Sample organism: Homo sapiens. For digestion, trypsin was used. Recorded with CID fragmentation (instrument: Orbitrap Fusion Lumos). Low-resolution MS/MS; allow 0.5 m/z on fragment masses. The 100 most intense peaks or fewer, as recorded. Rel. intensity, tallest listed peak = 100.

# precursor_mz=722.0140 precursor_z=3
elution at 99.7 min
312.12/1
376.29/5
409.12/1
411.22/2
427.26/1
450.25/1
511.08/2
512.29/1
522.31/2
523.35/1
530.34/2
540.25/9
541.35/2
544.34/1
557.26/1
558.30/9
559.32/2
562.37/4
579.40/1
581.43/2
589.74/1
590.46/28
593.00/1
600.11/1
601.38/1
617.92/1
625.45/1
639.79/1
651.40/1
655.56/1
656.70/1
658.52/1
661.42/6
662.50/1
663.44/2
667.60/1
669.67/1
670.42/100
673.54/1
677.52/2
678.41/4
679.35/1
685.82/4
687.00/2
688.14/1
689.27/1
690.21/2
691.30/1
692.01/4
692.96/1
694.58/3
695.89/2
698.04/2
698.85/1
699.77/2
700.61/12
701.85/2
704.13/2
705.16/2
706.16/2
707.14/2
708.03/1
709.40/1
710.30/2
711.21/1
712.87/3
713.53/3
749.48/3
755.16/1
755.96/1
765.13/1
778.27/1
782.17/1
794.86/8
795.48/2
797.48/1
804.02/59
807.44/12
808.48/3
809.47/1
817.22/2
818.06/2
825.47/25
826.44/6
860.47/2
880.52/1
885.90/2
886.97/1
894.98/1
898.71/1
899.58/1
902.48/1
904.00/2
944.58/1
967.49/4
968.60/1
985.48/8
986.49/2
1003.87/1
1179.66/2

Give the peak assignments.
mz,ion
376.29,y1
540.25,b5-H2O
541.35,b5-H2O+i
558.30,b5
559.32,b5+i
562.37,y2
590.46,y8^2
661.42,y9-H2O^2
663.44,y3
670.42,y9^2
794.86,y12-H2O^2
804.02,y12^2
807.44,b8-H2O
808.48,b8-H2O+i
825.47,b8
826.44,b8+i
860.47,y13^2
885.90,b16-H2O^2
904.00,y14^2
967.49,b9-H2O
968.60,b9-H2O+i
985.48,b9
986.49,b9+i

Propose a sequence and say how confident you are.
1. EVESLPAVC[Carbamidomethyl]PSDGC[Carbamidomethyl]TWK[TMT6plex] (confidence 99%)